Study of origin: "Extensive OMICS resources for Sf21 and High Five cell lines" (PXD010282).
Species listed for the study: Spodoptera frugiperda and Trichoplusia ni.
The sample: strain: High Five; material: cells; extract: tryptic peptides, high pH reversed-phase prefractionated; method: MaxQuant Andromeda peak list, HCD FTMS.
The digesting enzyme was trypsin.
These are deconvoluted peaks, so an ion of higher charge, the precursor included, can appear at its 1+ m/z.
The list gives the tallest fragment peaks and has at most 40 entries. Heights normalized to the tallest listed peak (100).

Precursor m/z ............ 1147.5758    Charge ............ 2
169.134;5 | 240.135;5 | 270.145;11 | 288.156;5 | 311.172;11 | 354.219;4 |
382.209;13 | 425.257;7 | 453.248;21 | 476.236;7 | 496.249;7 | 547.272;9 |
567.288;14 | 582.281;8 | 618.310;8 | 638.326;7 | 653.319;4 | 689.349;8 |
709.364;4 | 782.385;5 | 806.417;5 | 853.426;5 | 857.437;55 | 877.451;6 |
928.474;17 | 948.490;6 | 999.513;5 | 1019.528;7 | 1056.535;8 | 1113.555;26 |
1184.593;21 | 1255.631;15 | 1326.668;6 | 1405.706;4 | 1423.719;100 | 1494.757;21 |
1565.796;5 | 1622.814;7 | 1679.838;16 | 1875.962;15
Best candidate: LSSMPVGGAAPAAAGGAAPAAAAAEEK
Probability: 99%
Molecular formula: C97H160N28O34S
Share of listed intensity explained: 84%
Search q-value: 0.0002
Protein match: Large ribosomal subunit protein P2 (LOC113502816, A0A7E5WJL7)
Residues: 62-88
Observed mass: 2293.137 Da
Marked peaks:
169.134;5 unknown | 240.135;5 internal AAP | 270.145;11 b3-18 | 288.156;5 b3 | 311.172;11 internal PVGG | 354.219;4 unknown |
382.209;13 internal PVGGA | 425.257;7 unknown | 453.248;21 internal PVGGAA | 476.236;7 y4 | 496.249;7 unknown | 547.272;9 y5 |
567.288;14 unknown | 582.281;8 unknown | 618.310;8 y6 | 638.326;7 unknown | 653.319;4 unknown | 689.349;8 y7 |
709.364;4 unknown | 782.385;5 b9-18 | 806.417;5 unknown | 853.426;5 b10-18 | 857.437;55 y9 | 877.451;6 unknown |
928.474;17 y10 | 948.490;6 unknown | 999.513;5 y11 | 1019.528;7 unknown | 1056.535;8 y12 | 1113.555;26 y13 |
1184.593;21 y14 | 1255.631;15 y15 | 1326.668;6 y16 | 1405.706;4 y17-18 | 1423.719;100 y17 | 1494.757;21 y18 |
1565.796;5 y19 | 1622.814;7 y20 | 1679.838;16 y21 | 1875.962;15 y23